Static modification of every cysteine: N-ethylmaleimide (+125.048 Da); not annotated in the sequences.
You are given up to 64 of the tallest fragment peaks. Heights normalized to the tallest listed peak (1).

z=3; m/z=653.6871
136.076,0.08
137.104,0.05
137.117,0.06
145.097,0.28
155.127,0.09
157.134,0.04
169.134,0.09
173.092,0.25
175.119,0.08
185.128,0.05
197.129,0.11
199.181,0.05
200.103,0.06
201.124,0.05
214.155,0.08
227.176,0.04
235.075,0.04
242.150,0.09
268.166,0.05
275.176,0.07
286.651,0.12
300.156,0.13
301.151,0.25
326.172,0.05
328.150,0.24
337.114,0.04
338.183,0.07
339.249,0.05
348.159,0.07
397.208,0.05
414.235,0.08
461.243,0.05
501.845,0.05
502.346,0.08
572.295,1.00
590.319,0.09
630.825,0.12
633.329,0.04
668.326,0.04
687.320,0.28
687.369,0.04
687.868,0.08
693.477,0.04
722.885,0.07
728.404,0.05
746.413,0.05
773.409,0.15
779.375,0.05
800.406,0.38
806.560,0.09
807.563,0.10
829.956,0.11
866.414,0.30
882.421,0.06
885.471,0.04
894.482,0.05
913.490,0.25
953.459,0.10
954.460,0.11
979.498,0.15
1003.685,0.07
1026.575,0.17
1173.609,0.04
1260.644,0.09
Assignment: TAQLTALSM(+15.99)LLLDPHYR - 99%
Elemental formula: C87H143N23O26S
Calculated mass: 1958.0295 Da
Precursor error: +5.1 ppm
Backbone bonds with an ion: 14 of 16
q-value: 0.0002
Species: Drosophila melanogaster
Neutral mass: 1958.039 Da
Residues the ladder does not order: T1-A2, P14-H15
Fragment assignments: 136.076 imm Y; 145.097 a2+; 157.134 int(AL-CO); 173.092 b2+; 175.119 y1+; 185.128 int(AL); 199.181 int(LL-CO); 200.103 int(AQ); 201.124 int(LS); 214.155 int(QL-CO); 227.176 int(LL); 235.075 int(SM(+15.99)); 242.150 int(QL); 286.651 y4++; 301.151 b3+; 326.172 int(LDP); 338.183 y2+; 348.159 int(LSM(+15.99)); 397.208 b4-NH3+; 414.235 b4+; 461.243 int(LSM(+15.99)L); 572.295 y4+; 630.825 y10++; 687.320 y5+; 687.369 y11++; 722.885 y12++; 773.409 y13++; 800.406 y6+; 829.956 y14++; 885.471 y15-NH3++; 913.490 y7+; 1026.575 y8+; 1173.609 y9+; 1260.644 y10+

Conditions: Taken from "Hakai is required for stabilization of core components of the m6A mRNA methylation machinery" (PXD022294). The sample was prepared from Drosophila melanogaster. Experimental condition: strain: S2R+; material: cells; silac mix: Hakai knockdown (heavy) vs lacZ control knockdown (light), forward. Peptides were generated by digestion with trypsin. Mass spectrometer Q Exactive Plus, fragmentation HCD.